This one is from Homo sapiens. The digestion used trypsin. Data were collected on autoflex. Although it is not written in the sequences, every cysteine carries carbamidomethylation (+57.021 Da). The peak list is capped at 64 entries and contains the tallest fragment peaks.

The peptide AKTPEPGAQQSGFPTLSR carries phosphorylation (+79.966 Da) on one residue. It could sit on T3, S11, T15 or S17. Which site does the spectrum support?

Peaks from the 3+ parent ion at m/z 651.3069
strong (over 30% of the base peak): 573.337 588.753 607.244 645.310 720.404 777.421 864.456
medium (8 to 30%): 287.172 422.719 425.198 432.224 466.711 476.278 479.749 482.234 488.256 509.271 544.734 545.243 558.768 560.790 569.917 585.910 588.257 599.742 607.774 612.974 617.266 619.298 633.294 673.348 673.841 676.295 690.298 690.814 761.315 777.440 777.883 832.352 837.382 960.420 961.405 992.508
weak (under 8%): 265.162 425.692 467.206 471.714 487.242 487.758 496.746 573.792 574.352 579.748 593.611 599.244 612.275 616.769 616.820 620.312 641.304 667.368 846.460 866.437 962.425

On the basis of b(5) at 607.244, y(13)^2+ at 673.348 and y(8) at 864.456, the site that fits is T3, not S11. T3 accounts for y(5) at 573.337, y(7) at 777.421 and y(8) at 864.456, which T15 cannot do. Modification at T3 explains y(5) at 573.337, y(7) at 777.421 and y(8) at 864.456; modification at S17 does not. T3 carries the modification: AKT[Phospho]PEPGAQQSGFPTLSR.

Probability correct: 0.99
Assigned peaks: 864.456 is y(8) | 573.337 is y(5) | 777.421 is y(7) | 607.244 is b(5) | 720.404 is y(6) | 645.310 is prec-18^3+ | 673.348 is y(13)^2+ | 832.352 is b(8) | 560.790 is y(10)^2+ | 476.278 is y(4) | 960.420 is b(9) | 509.271 is b(5)-98 | 690.298 is b(13)^2+ | 287.172 is y(5)^2+ | 761.315 is b(7) | 482.234 is int(PGAQQ) | 544.734 is b(10)^2+ | 777.883 is y(15)-17^2+ | 588.257 is b(11)^2+ | 488.256 is y(9)-17^2+ | 607.774 is b(12)-18^2+ | 617.266 is b(12)^2+ 13C | 992.508 is y(9) | 837.382 is b(16)-17^2+ | 846.460 is y(8)-18 | 616.769 is b(12)^2+ | 641.304 is b(13)-98^2+ | 471.714 is b(9)-18^2+ | 579.748 is b(11)-17^2+ | 487.758 is y(9)-18^2+